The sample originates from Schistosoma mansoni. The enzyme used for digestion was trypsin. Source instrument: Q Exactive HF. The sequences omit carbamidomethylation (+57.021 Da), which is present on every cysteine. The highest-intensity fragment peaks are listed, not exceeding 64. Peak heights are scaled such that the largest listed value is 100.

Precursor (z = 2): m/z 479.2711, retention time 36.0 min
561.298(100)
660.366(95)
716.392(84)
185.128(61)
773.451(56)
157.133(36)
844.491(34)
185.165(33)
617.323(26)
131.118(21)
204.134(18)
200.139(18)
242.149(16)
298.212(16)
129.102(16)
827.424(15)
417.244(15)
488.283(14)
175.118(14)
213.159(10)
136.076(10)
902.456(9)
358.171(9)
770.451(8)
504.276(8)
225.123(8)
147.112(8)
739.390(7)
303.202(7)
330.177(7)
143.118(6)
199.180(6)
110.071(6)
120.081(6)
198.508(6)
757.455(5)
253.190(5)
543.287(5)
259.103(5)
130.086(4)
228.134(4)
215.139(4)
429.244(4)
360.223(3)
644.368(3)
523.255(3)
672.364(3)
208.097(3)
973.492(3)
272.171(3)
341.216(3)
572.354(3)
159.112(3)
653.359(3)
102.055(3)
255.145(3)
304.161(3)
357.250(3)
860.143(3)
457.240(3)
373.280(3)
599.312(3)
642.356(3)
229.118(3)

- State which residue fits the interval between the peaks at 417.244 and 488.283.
  Measured gap 71.039 versus residue mass 71.037: a match to alanine (A).

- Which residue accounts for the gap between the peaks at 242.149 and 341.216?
  Gap: 99.067 | Match: valine (V) | Residue mass: 99.068

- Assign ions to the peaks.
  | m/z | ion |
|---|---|
| 102.055 | immonium E |
| 175.118 | y1 |
| 225.123 | b2-NH3 |
| 242.149 | b2 |
| 304.161 | y2 |
| 341.216 | b3 |
| 417.244 | y3 |
| 488.283 | y4 |
| 599.312 | y5-H2O |
| 617.323 | y5 |
| 716.392 | y6 |
| 827.424 | y7-NH3 |

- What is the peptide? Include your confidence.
  LQVEAIER [99%]
Likely interfering peptide: IAIVGSGGVGK (2+), giving y1 147.112, b2 185.128, y2 204.134, b3 298.212, y3 303.202, y4 360.223, y6 504.276, y7 561.298, y8 660.366, y9 773.451, y10 844.491